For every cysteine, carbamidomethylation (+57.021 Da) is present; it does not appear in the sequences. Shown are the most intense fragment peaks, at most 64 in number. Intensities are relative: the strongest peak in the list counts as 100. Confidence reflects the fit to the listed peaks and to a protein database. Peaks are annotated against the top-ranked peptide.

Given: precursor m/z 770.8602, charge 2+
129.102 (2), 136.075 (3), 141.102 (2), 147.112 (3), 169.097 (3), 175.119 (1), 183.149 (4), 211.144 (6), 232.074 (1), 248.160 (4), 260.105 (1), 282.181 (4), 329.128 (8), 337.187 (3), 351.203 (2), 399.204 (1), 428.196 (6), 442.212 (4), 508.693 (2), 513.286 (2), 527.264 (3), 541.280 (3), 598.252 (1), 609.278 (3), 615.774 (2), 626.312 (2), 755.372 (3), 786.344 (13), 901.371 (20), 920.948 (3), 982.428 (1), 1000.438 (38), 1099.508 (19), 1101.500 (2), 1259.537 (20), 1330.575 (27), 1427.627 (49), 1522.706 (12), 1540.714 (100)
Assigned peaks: y1-H2O = 129.102, imm Y = 136.075, int(PA-CO) = 141.102, y1 = 147.112, int(PA) = 169.097, a2 = 183.149, b2 = 211.144, int(AC) = 232.074, y2 = 248.160, int(CV) = 260.105, b3 = 282.181, int(PAC) = 329.128, int(PACV) = 428.196, b4 = 442.212, a5 = 513.286, int(PACVV) = 527.264, b5 = 541.280, y6 = 626.312, b7 = 755.372, y7 = 786.344, y8 = 901.371, y9-H2O = 982.428, y9 = 1000.438, y10 = 1099.508, y11 = 1259.537, y12 = 1330.575, y13 = 1427.627, precursor = 1540.714
Likeliest peptide: LPACVVDCGTGYTK
Confidence in the match: 0.99
PTMs: only the fixed ones
Molecular formula: C65H105N17O22S2
Matched intensity: 92%
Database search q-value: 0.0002
Protein: Actin-related protein 3 (ACTR3, P61158)
Residues: 5-18
Measured neutral mass: 1539.706 Da
Order not fixed by the main ion series: G9-Y12

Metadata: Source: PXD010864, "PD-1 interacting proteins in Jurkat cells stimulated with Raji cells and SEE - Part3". Taxonomy: Homo sapiens. Recorded for this sample: strain: Jurkat T cells with Raji B cells; material: cell lysate; extract: Strep-Tactin affinity purification of PD-1 complexes. Proteins were proteolysed with trypsin. Data acquired on Orbitrap Fusion Lumos. Fragment peaks have been charge-reduced to 1+ wherever their charge could be determined.